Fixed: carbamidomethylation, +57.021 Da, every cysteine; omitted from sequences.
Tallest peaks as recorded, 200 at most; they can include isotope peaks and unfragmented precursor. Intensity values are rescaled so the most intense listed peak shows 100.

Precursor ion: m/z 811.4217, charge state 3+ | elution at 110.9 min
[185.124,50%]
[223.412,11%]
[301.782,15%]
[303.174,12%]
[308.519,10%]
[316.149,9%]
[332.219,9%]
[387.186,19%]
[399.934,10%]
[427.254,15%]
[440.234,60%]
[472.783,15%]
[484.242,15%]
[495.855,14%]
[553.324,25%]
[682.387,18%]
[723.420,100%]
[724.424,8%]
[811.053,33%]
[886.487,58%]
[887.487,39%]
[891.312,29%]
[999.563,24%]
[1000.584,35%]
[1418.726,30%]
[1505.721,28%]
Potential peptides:
1. IASDLSVIESSAEMLYGLIHQR: good, 90%
Modified residues: none | Monoisotopic mass: 2431.2417 Da | Precursor error: +0.6 ppm | Matched intensity: 59% | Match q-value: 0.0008 | Precursor neutral mass: 2431.243 Da
Fragment ions: b2 = 185.124; y2 = 303.174; int. SDL = 316.149; b4 = 387.186; y3 = 440.234; y4 = 553.324; y6 = 723.420; y6 13C = 724.424; y7 = 886.487; y7 13C = 887.487; y8 = 999.563

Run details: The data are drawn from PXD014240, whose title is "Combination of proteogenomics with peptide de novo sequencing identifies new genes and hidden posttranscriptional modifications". This one is from Sordaria macrospora. The digest was prepared with trypsin.